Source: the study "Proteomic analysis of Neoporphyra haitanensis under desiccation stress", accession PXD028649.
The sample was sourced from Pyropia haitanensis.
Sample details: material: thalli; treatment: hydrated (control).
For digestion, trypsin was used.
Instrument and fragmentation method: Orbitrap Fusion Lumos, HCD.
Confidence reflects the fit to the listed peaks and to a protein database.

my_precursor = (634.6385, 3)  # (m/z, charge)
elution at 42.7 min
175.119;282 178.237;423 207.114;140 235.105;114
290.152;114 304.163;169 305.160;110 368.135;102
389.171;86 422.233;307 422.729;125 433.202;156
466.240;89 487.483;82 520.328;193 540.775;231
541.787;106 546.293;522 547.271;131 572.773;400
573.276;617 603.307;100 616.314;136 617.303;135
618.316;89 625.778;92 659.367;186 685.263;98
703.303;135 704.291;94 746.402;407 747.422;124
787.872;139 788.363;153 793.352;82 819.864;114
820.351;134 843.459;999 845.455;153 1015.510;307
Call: YATYGM(+15.99)LAGDPSILEER (confident, 99%)
Explained intensity: 45%
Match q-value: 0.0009
Precursor neutral mass: 1900.894 Da
Stretches of unproven order: Y1-A2, T3-A8, G9-D10
Assigned peaks: 175.119: y1, 207.114: a2, 235.105: b2, 304.163: y2, 422.233: y7++, 433.202: y3, 546.293: y4, 659.367: y5, 685.263: b6-H2O, 746.402: y6, 843.459: y7, 1015.510: y9